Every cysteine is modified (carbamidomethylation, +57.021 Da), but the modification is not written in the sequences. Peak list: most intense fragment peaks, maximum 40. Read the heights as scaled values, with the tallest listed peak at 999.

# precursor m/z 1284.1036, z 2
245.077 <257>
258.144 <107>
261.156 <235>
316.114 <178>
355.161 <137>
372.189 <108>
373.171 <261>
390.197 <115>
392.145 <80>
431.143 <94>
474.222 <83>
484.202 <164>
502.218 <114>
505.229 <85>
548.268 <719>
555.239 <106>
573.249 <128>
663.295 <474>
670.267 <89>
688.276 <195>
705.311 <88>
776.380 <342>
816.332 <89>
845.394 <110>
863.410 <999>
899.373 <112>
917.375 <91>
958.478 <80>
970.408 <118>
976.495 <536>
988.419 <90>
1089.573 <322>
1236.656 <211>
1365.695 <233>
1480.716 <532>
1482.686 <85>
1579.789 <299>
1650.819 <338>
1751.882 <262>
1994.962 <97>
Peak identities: 261.16 y2 +NK | 390.20 y3 +E | 548.27 y5 +GT | 663.30 y6 +D | 776.38 y7 +L | 863.41 y8 +S | 976.50 y9 +L | 1089.57 y10 +L | 1236.66 y11 +F | 1365.70 y12 +E | 1480.72 y13 +D | 1579.79 y14 +V | 1650.82 y15 +A | 1751.88 y16 +T | 1994.96 y18 +DQ | 258.14 b3 +SGL | 373.17 b4 +D | 502.22 b5 +E | 573.25 b6 +A | 688.28 b7 +D | 816.33 b8 +Q | 917.38 b9 +T | 988.42 b10 +A | 372.19 y3-18 | 474.22 y4-17 | 845.39 y8-18 | 958.48 y9-18 | 355.16 b4-18 | 484.20 b5-18 | 555.24 b6-18 | 670.27 b7-18 | 899.37 b9-18 | 970.41 b10-18 | 245.08 internal DE | 316.11 internal DEA | 392.15 internal DEF | 431.14 internal DEAD | 505.23 internal DEFL
Top candidate: SGLDEADQTAVDEFLLSLDGTENK 99%
Formula: C108H171N27O45 | Calculated mass: 2566.1922 Da | Error: +0.2 ppm | Explained intensity: 98% | Backbone bonds with an ion: 19 of 23 | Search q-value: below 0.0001 | Protein: Enolase (DPMN_159151, A0A9D4IQG2) | Protein positions: 80-103 | Organism: Dreissena polymorpha | Observed mass: 2566.193 Da

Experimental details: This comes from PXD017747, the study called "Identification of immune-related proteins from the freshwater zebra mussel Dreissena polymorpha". Species of origin: Dreissena polymorpha. The peptides result from digestion with trypsin. Instrument | Q Exactive HF.